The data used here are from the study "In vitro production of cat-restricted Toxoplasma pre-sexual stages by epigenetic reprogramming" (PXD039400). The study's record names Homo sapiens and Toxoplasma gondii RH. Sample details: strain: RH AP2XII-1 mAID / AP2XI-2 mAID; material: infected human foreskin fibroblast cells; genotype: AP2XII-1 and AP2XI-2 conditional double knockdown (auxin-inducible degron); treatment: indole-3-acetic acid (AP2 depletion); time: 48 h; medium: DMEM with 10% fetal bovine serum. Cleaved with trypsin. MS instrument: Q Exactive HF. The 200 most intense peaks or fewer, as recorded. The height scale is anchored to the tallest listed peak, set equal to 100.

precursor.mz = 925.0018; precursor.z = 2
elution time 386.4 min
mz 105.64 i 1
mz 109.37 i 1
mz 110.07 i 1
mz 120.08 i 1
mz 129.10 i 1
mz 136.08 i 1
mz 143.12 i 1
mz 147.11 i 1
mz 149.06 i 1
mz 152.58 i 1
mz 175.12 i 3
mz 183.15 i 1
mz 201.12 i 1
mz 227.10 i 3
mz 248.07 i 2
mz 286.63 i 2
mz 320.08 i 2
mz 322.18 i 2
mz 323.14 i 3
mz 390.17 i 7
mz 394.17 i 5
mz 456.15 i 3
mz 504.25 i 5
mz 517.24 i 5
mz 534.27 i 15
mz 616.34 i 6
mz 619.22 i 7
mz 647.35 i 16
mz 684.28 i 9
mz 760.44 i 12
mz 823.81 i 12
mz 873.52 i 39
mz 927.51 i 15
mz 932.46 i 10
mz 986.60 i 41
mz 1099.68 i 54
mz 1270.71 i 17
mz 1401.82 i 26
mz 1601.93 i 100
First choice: SC[Carbamidomethyl]PEYLLLLLLPFDR
Conf.: 99%
Mass error: +1.9 ppm
Intensity explained: 73%
Bonds covered: 8 of 14
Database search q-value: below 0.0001
Protein: p21-carboxy-terminal region-binding protein (BN1205_069240, B9Q8H2)
Precursor neutral mass: 1847.989 Da
Stretches of unproven order: S1-C2, P3-L6, P12-D14
Peak assignments: 175.12 y1, 534.27 y4, 647.35 y5, 760.44 y6, 873.52 y7, 986.60 y8, 1099.68 y9, 1601.93 y13, 248.07 b2, 517.24 y4-NH3, 456.15 b4-H2O, 619.22 b5-H2O, 227.10 internal-PE, 390.17 internal-PEY, 616.34 internal-PEYLL, 120.08 imm. F, 136.08 imm. Y